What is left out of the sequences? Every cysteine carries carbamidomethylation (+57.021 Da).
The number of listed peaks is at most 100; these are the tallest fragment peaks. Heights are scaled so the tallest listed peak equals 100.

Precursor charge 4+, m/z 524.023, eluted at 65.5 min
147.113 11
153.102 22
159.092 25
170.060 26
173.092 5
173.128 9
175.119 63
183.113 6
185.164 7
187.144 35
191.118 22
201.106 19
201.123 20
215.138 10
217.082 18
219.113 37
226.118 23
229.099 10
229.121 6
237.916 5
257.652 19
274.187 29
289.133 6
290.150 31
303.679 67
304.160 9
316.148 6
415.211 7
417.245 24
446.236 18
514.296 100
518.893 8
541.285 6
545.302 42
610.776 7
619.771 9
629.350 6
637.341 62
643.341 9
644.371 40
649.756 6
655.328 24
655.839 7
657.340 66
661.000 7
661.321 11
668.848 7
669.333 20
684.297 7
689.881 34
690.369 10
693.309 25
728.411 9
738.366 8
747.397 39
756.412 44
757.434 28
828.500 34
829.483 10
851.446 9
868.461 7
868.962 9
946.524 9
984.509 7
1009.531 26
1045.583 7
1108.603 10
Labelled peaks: 175.119 [y1]; 201.123 [a2]; 229.121 [b2]; 257.652 [y4++]; 304.160 [y2]; 417.245 [y3]; 514.296 [y4]; 541.285 [y13+++]; 643.341 [y5]; 669.333 [b11++]; 689.881 [y11++]; 747.397 [y12++]; 756.412 [y6]; 868.461 [y14++]; 868.962 [y14++ iso1]
Best candidate: IDENKDYGRFVIEPLER, 99%
Molecular formula: C93H145N25O30 | Explained intensity: 30% | Bonds covered: 11 of 16 | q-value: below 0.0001 | Protein: DNA-directed RNA polymerase subunit alpha (rpoA, Q8DS36) | Protein positions: 12-28 | Measured neutral mass: 2092.063 Da

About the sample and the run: Taxonomy: Streptococcus mutans serotype C. Sample conditions: material: cytoplasmic membrane; medium: Terleckyj defined medium; genotype: wild type. Proteins were digested with trypsin. Analysis was carried out on Q Exactive HF.